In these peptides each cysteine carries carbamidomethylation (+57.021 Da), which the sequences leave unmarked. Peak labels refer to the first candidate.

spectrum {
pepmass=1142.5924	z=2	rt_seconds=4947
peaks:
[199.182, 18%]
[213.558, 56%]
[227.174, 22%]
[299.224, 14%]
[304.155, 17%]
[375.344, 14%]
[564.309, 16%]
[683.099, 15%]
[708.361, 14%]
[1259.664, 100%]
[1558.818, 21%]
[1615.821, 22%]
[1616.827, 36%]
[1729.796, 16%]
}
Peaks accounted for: 564.309 -> y4 | 1259.664 -> y10 | 1558.818 -> y13 +PTT | 1615.821 -> y14 +G | 227.174 -> b2 +II | 708.361 -> b8-H2O | 199.182 -> a2 | 1616.827 -> y14+i
Call: IIAEGANGPTTPEADK[+42.0106]IFLER (confidence 90%)
Monoisotopic mass: 2283.1747 Da
Precursor mass error: -1.9 ppm
Matched intensity: 65%
Cleavages seen: 5 of 20
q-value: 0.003
Order not fixed by the main ion series: A3-N7, P9-T11, P12-I17, F18-R21

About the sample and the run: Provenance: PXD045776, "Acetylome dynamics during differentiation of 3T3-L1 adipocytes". Organism: Mus musculus. Sample conditions: strain: 3T3-L1; material: differentiating adipocyte cells; extract: acetyl-lysine peptide immunoaffinity enrichment. Cleavage enzyme: trypsin. Instrument: Q Exactive HF.